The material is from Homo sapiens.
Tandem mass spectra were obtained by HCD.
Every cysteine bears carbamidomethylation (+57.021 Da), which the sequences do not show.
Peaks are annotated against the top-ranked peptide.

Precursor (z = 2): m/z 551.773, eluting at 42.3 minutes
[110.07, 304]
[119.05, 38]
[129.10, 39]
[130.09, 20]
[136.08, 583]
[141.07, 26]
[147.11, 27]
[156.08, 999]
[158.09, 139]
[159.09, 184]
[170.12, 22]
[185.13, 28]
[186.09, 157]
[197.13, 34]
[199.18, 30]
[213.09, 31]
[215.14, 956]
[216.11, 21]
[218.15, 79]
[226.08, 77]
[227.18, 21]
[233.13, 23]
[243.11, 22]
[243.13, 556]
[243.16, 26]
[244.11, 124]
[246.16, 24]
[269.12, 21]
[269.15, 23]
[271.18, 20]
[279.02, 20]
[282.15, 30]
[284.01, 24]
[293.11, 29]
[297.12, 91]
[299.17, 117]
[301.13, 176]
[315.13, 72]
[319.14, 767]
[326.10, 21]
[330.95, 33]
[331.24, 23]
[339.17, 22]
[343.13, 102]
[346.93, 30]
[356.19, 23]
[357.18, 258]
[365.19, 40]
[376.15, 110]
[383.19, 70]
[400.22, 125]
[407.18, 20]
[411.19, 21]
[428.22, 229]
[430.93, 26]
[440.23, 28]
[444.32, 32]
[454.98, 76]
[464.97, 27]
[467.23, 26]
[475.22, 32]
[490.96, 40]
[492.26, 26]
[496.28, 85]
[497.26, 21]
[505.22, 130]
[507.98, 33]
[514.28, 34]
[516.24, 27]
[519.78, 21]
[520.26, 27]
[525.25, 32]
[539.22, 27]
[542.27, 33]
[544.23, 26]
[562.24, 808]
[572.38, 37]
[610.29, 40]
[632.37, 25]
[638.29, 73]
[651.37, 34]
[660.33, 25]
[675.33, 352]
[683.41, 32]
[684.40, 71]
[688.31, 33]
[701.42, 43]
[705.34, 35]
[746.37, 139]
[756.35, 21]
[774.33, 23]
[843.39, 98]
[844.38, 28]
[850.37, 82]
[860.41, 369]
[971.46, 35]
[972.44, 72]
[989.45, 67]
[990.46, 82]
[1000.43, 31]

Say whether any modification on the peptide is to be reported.
No.

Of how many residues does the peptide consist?
It has 9 residues.

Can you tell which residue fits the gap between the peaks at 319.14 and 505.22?
The gap equals 186.08 and corresponds to tryptophan (W), which has a residue mass of 186.08.

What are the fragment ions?
mz,ion
156.08,y_1
319.14,y_2
505.22,y_3
562.24,y_4
675.33,y_5
746.37,y_6
860.41,y_7
989.45,y_8
243.13,b_2
357.18,b_3
428.22,b_4
301.13,y_2-H2O
544.23,y_4-H2O
843.39,y_7-NH3
339.17,b_3-H2O
411.19,b_4-NH3
215.14,a_2
400.22,a_4
158.09,internal NA-CO
185.13,internal AI
186.09,internal NA
216.11,internal GW-CO
244.11,internal GW
297.12,internal ENA-H2O
299.17,internal NAI
315.13,internal ENA
356.19,internal NAIG
407.18,internal GWY
520.26,internal IGWY
110.07,immonium H
136.08,immonium Y
159.09,immonium W
990.46,y_8 isotope

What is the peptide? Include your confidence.
LENAIGWYH (almost certain, 99%)

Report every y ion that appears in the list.
y1, y2, y3, y4, y5, y6, y7 and y8.